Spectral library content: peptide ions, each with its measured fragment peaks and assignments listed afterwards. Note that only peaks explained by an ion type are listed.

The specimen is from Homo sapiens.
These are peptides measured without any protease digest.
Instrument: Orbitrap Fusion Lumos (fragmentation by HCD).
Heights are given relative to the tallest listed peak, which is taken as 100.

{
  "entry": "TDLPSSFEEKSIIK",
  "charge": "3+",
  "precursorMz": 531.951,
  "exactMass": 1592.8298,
  "ms2": [
  {"Mz": 120.0809, "int": 6, "ann": "F immonium"},
  {"Mz": 129.1024, "int": 10, "ann": "y1-H2O"},
  {"Mz": 147.1129, "int": 9, "ann": "y1"},
  {"Mz": 157.0970, "int": 4, "ann": "PS-CO internal"},
  {"Mz": 185.0921, "int": 6, "ann": "PS internal"},
  {"Mz": 189.0871, "int": 13, "ann": "a2"},
  {"Mz": 201.1235, "int": 5, "ann": "SI internal"},
  {"Mz": 217.0820, "int": 38, "ann": "b2"},
  {"Mz": 260.1972, "int": 5, "ann": "y2"},
  {"Mz": 330.1664, "int": 4, "ann": "b3"},
  {"Mz": 422.2312, "int": 7, "ann": "y11³⁺"},
  {"Mz": 460.3142, "int": 5, "ann": "y4"},
  {"Mz": 540.8005, "int": 8, "ann": "y9²⁺"},
  {"Mz": 584.3165, "int": 18, "ann": "y10²⁺"},
  {"Mz": 623.8382, "int": 7, "ann": "y11-H2O²⁺"},
  {"Mz": 632.8431, "int": 100, "ann": "y11²⁺"},
  {"Mz": 689.3863, "int": 18, "ann": "y12²⁺"},
  {"Mz": 717.4507, "int": 5, "ann": "y6"},
  {"Mz": 746.9003, "int": 4, "ann": "y13²⁺"},
  {"Mz": 846.4940, "int": 9, "ann": "y7"},
  {"Mz": 993.5620, "int": 8, "ann": "y8"},
  {"Mz": 1080.5939, "int": 14, "ann": "y9"},
  {"Mz": 1167.6248, "int": 18, "ann": "y10"}
]
}
Confidence: 99%

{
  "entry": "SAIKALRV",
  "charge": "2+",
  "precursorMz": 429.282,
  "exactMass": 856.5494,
  "ms2": [
  {"Mz": 131.0815, "int": 22, "ann": "a2"},
  {"Mz": 159.0764, "int": 18, "ann": "b2"},
  {"Mz": 242.1860, "int": 6, "ann": "IK internal"},
  {"Mz": 285.1924, "int": 9, "ann": "y5-NH3²⁺"},
  {"Mz": 293.7052, "int": 21, "ann": "y5²⁺"},
  {"Mz": 350.2474, "int": 21, "ann": "y6²⁺"},
  {"Mz": 370.7428, "int": 6, "ann": "b7²⁺"},
  {"Mz": 385.7660, "int": 8, "ann": "y7²⁺"},
  {"Mz": 387.2714, "int": 11, "ann": "y3"},
  {"Mz": 458.3085, "int": 76, "ann": "y4"},
  {"Mz": 569.3757, "int": 6, "ann": "y5-NH3"},
  {"Mz": 586.4036, "int": 100, "ann": "y5"},
  {"Mz": 699.4871, "int": 32, "ann": "y6"}
]
}
Confidence: 99%

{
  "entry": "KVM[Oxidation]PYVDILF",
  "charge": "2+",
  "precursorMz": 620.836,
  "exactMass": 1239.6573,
  "ms2": [
  {"Mz": 120.0808, "int": 100, "ann": "F immonium"},
  {"Mz": 136.0756, "int": 29, "ann": "Y immonium"},
  {"Mz": 166.0862, "int": 87, "ann": "y1"},
  {"Mz": 263.1390, "int": 17, "ann": "YV internal"},
  {"Mz": 279.1694, "int": 12, "ann": "y2"},
  {"Mz": 375.2054, "int": 17, "ann": "b3"},
  {"Mz": 475.2200, "int": 13, "ann": "PYVD internal"},
  {"Mz": 588.3033, "int": 12, "ann": "PYVDI internal"},
  {"Mz": 734.3926, "int": 12, "ann": "b6"},
  {"Mz": 849.4178, "int": 91, "ann": "b7"},
  {"Mz": 898.5068, "int": 20, "ann": "b8-CH4SO"},
  {"Mz": 962.5012, "int": 75, "ann": "b8"},
  {"Mz": 1075.5850, "int": 15, "ann": "b9"}
]
}
Confidence: 99%